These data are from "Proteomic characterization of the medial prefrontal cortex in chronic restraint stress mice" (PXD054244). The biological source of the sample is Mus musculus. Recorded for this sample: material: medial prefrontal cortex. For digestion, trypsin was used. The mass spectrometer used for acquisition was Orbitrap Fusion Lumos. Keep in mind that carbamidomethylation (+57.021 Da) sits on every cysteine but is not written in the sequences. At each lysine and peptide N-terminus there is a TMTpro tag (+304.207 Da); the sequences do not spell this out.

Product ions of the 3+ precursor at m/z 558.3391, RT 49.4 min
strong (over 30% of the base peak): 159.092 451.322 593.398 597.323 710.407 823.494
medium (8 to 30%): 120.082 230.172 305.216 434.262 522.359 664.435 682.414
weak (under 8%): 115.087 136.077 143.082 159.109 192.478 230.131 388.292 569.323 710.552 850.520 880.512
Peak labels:
451.32,y1
522.36,y2
593.40,y3
664.44,y4
850.52,y5
434.26,b1
597.32,b2
710.41,b3
823.49,b4
569.32,a2
682.41,a3
115.09,AA-CO internal
143.08,AA internal
136.08,imm Y
159.09,imm W
305.22,intact tag
Best candidate: EYILWAAAK - almost certain, 99%
Theoretical neutral mass: 1671.9845 Da
Explained intensity: 90%
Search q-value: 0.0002
Protein's organism: Mus musculus
Measured neutral mass: 1671.995 Da
Order not shown by the fragments: none